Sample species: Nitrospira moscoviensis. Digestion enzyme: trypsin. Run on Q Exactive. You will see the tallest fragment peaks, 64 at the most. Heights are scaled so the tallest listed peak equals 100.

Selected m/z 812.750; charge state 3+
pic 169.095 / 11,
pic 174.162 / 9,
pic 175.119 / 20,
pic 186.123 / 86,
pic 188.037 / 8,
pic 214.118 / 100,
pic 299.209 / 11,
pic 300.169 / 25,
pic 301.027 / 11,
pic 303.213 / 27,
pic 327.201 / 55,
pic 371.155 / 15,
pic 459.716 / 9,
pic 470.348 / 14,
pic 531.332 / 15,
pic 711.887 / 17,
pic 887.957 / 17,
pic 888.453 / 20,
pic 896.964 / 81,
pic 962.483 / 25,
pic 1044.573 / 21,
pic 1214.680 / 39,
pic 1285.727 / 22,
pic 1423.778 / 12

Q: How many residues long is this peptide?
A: Residue count: 22.

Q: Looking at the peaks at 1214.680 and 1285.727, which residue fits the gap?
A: gap=71.047; residue=alanine (A); residue mass=71.037

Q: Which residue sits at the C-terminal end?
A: R (arginine).

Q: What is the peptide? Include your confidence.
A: NVLWMPGTDHAGIATQNVVEKR - 99%

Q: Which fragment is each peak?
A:
- 175.119: y1
- 186.123: a2
- 214.118: b2
- 299.209: a3
- 300.169: int LW
- 303.213: y2
- 327.201: b3
- 371.155: int PGTD
- 711.887: y13(2+)
- 887.957: y17-H2O(2+)
- 888.453: y17-NH3(2+)
- 896.964: y17(2+)
- 962.483: y18(2+)
- 1044.573: y9
- 1214.680: y11
- 1285.727: y12

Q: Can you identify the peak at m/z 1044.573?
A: The ion y9 accounts for m/z 1044.573: the last 9 residues (ATQNVVEKR), charge 1+.

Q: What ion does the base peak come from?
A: m/z 214.118 represents b2, namely the first 2 residues (NV), charge 1+.

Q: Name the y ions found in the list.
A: y1, y2, y9, y11, y12, y13, y17 and y18.